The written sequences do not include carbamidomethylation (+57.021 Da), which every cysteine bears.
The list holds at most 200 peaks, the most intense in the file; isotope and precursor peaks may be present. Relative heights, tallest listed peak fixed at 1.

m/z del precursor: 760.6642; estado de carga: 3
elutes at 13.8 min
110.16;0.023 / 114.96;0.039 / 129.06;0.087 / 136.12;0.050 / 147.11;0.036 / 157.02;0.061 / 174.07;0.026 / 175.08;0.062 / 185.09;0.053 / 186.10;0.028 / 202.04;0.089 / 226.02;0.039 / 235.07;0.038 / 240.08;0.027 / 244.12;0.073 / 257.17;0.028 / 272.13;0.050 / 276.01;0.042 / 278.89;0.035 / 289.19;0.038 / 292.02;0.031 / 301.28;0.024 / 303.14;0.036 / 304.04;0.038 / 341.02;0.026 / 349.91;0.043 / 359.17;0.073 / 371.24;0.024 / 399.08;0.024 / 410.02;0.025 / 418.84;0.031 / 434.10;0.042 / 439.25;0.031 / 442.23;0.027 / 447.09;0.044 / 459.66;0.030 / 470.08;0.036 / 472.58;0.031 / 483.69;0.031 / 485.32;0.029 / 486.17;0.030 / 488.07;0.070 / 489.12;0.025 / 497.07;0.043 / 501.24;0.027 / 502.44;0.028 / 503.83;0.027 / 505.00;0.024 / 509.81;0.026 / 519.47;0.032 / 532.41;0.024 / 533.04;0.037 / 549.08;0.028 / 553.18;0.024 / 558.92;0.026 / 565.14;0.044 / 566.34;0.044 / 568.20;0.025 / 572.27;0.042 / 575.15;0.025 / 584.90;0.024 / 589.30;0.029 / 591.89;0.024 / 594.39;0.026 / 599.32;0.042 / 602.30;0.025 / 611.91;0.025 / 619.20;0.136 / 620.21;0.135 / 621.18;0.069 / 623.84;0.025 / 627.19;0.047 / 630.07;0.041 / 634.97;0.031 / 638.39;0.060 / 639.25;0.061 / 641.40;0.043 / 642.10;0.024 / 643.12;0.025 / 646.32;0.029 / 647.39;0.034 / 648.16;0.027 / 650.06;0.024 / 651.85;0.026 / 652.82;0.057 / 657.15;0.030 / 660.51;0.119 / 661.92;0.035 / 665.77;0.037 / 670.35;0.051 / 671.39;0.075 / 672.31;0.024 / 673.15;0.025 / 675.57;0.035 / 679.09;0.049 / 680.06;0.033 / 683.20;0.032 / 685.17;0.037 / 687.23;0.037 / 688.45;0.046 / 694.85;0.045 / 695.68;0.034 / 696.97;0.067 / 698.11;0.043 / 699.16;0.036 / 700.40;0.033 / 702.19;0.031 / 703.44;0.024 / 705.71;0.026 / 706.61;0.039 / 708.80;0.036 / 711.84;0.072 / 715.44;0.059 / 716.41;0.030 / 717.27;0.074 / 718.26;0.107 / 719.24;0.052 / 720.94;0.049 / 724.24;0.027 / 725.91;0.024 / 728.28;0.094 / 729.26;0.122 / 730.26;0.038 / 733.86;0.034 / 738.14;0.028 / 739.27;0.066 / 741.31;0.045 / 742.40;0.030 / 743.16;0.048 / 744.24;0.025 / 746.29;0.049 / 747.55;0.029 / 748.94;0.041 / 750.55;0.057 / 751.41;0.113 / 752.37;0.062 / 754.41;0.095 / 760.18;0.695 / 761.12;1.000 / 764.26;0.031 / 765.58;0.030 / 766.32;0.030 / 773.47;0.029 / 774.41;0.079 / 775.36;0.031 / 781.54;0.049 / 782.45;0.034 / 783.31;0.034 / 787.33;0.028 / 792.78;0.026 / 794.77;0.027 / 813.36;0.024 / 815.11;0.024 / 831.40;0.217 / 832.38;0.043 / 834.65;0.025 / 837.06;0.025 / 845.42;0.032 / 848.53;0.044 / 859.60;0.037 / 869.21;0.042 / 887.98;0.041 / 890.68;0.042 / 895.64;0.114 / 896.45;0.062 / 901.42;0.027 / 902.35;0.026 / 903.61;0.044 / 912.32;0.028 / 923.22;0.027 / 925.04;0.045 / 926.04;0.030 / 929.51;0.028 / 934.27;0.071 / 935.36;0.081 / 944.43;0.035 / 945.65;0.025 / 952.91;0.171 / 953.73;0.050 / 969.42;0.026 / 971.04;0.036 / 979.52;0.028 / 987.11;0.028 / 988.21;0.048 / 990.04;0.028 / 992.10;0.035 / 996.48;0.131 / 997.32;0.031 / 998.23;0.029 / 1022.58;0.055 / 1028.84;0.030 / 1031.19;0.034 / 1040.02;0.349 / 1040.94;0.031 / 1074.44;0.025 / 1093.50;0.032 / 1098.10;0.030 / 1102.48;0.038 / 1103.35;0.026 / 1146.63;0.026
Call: SNSSNENLDRNDSEVMESPR - firm
Mass error: -0.6 ppm
Matched intensity: 18%
Bond coverage: 11 of 19
Taxon: Drosophila melanogaster
Observed mass: 2278.971 Da
Residues the ladder does not order: S1-N2, E6-N7, L8-D9, R10-S13, V15-E17
What each peak is:
| m/z | ion |
|---|---|
| 175.08 | y1 |
| 272.13 | y2 |
| 359.17 | y3 |
| 718.26 | y6 |
| 660.51 | y11++ |
| 774.41 | y13++ |
| 895.64 | y15++ |
| 952.91 | y16++ |
| 996.48 | y17++ |
| 1040.02 | y18++ |
| 202.04 | b2 |
| 717.27 | b13++ |
| 157.02 | y1-H2O |
| 174.07 | a2 |
| 619.20 | y5 or b6 |
| 831.40 | b15++ or y14++ |
| 719.24 | y6 isotope |

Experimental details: Organisms in this study: Drosophila melanogaster and Homo sapiens. Sample conditions: strain: S2. Cleaved with trypsin. Measurements were performed with Orbitrap Fusion as the instrument. Fragment masses are of low resolution, good to about 0.5 m/z.